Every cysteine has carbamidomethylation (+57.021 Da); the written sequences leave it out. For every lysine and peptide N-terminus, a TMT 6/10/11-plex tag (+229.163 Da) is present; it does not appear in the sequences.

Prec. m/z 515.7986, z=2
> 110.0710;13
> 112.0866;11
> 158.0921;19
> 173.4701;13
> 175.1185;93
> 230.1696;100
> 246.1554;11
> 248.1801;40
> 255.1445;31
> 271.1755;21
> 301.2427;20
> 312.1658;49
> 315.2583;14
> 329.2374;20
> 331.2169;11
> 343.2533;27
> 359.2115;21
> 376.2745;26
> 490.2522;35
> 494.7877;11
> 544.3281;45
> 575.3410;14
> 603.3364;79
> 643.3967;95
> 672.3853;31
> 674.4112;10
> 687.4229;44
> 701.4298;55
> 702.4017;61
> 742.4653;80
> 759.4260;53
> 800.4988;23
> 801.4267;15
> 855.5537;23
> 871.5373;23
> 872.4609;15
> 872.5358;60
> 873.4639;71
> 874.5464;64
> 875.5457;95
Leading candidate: EMLVGPR
Confidence: confident
Could also be: -
Molecular formula: C42[13C]4H80N11[15N]O12S | Calculated monoisotopic mass: 1029.5844 Da | Precursor mass error: -1.7 ppm | Backbone bonds with an ion: 6 of 6 | From protein: SURF1-like protein (CTHT_0013070, G0S1C1) | Residues: 165-171
Fragment assignments: 112.09 is Imm-R-NH3, 158.09 is y1-NH3, 175.12 is y1, 230.17 is intact tag, 255.14 is y2-NH3, 271.18 is y5++, 312.17 is y3-NH3, 331.22 is a1, 359.21 is b1, 490.25 is b2, 575.34 is a3, 603.34 is b3, 672.39 is y6, 674.41 is a4, 702.40 is b4, 759.43 is b5
Further peaks fit a co-eluting peptide: VGSAVVLR, 2+, precursor 515.33. Ions: 544.33 is b4, 643.40 is b5, 701.43 is y7, 742.47 is b6, 855.55 is b7

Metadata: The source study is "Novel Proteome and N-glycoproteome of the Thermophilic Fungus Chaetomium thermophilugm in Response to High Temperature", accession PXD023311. Organism(s): Thermochaetoides thermophila. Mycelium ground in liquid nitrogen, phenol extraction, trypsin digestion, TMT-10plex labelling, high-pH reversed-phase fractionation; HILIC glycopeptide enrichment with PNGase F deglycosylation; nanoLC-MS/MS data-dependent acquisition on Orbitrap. Experimental condition: strain: CGMCC 3.17990; material: mycelium; medium: CCM medium; time: 3 days growth; temperature: 30, 50 and 55 °C mixed in one TMT set; fraction: 7. The peptides result from digestion with trypsin. Fragmentation was carried out by HCD, with Q Exactive Plus as the instrument.